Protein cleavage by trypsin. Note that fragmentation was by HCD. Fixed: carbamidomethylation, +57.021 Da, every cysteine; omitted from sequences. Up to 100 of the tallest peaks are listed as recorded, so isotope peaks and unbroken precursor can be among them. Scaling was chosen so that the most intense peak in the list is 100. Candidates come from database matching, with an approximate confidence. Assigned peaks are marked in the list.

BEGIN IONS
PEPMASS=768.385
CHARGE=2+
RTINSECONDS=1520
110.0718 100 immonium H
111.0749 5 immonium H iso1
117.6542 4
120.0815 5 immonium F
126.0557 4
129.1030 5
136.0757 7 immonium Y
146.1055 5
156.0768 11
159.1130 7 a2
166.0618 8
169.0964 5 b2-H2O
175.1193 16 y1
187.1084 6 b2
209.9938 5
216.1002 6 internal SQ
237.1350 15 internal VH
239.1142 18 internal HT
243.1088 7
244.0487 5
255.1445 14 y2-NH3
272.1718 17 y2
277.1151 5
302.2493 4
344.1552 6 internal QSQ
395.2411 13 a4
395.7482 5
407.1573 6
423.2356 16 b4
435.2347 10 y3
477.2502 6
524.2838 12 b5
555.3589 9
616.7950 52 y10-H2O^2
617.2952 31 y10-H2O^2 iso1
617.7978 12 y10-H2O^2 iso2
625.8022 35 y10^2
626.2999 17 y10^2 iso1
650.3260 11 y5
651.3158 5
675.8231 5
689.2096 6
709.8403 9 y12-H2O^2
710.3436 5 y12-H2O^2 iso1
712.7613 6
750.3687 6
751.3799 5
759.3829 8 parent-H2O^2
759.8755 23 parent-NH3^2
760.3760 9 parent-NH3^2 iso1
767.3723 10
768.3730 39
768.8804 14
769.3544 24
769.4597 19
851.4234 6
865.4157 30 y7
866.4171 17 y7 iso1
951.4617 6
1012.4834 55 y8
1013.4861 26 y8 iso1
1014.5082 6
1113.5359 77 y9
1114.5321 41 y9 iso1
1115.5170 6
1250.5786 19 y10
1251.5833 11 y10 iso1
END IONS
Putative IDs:
- VSVHTFSQSQYPR 99%
PTMs: none
Molecular formula: C68H102N20O21
Explained intensity: 75%
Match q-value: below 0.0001
Precursor neutral mass: 1534.755 Da
Order not shown by the fragments: V1-S2, S7-Q8, S9-Q10